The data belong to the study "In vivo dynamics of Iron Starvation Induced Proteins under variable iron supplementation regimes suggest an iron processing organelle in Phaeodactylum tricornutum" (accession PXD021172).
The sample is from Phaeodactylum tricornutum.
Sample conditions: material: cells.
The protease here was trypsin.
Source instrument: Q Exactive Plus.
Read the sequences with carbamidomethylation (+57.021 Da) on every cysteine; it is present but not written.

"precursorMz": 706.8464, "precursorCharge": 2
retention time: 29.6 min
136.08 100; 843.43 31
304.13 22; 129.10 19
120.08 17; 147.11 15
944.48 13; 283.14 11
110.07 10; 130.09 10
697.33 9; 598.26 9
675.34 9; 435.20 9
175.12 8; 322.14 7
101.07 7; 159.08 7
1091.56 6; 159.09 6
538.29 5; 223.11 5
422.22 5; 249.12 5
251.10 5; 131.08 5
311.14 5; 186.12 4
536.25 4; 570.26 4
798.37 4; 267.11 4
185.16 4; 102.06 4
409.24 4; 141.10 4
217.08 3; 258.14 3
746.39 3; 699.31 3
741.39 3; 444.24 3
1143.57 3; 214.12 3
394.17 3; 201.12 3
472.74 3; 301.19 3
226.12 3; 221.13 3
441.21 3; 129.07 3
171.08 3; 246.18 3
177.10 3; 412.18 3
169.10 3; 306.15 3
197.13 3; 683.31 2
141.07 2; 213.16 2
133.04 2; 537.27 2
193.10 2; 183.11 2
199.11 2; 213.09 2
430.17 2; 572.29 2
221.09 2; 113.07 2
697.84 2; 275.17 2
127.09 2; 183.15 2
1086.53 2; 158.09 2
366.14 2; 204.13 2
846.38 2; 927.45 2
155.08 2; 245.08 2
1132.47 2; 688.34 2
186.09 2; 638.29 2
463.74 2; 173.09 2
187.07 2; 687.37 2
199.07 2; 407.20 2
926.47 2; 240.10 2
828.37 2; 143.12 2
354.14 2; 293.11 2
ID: ASYFTPAHEYVK
Certainty: almost certain
Calculated monoisotopic mass: 1411.6772 Da
Explained intensity: 73%
Bonds covered: 10 of 11
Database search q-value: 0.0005
Measured neutral mass: 1411.678 Da
Residues whose order the peaks leave open: A1-S2
Peak labels: 136.08: immonium Y | 843.43: y7 | 304.13: b3-H2O | 129.10: y1-H2O | 120.08: immonium F | 147.11: y1 | 944.48: y8 | 283.14: YF-CO internal | 110.07: immonium H | 130.09: y1-NH3 | 697.33: PAHEYV internal | 598.26: PAHEY internal | 675.34: y5 | 435.20: PAHE internal | 322.14: b3 | 159.08: b2 | 1091.56: y9 | 538.29: y4 | 223.11: SY-CO internal | 422.22: y7^2+ | 249.12: FT internal | 251.10: SY internal | 131.08: a2 | 311.14: YF internal | 267.11: HE internal | 102.06: immonium E | 409.24: y3 | 141.10: PA-CO internal | 746.39: y6 | 394.17: YFT-H2O internal | 472.74: y8^2+ | 221.13: FT-CO internal | 246.18: y2 | 412.18: YFT internal | 169.10: PA internal | 306.15: PAH internal | 141.07: b2-H2O | 537.27: y9-H2O^2+ | 199.11: TP internal | 430.17: HEY internal | 697.84: precursor-H2O^2+ | 927.45: y8-NH3 | 463.74: y8-H2O^2+ | 407.20: TPAH internal | 926.47: y8-H2O | 293.11: EY internal